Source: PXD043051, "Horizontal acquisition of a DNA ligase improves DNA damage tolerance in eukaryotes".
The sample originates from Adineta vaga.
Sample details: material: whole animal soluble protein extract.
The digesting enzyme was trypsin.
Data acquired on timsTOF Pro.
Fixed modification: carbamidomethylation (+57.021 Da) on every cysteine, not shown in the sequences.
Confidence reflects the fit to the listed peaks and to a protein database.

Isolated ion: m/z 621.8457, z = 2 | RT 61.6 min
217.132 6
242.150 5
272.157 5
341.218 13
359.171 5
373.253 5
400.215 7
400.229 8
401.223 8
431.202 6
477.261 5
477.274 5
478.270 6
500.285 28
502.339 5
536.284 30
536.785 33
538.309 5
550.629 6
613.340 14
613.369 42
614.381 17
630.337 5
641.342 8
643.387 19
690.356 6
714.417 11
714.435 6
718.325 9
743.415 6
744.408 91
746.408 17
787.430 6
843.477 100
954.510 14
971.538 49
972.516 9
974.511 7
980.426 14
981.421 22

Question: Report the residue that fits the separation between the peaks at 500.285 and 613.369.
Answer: A residue mass of 113.084, that of leucine or isoleucine (L/I), matches the observed gap of 113.084.

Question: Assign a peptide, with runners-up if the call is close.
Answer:
1. SALQVMIEVPR (prob. 0.99)

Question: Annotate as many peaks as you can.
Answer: y7 at 843.477, y6 at 744.408, b9 at 971.538, y5 at 613.369, y4 at 500.285, b9-NH3 at 954.510, precursor-NH3++ at 613.340, int LQV at 341.218, b4 at 400.215, b7 at 743.415, b3 at 272.157, y8-H2O++ at 477.261, int LQ at 242.150, b6 at 630.337

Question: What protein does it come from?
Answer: Uncharacterized protein (XAT740_LOCUS7361, A0A813YSD4, Adineta ricciae), residues 675 to 685; the same sequence is also encoded elsewhere (other genes: 10).

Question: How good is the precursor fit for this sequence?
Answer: The error is -2.7 ppm, given a calculated m/z of 621.8474.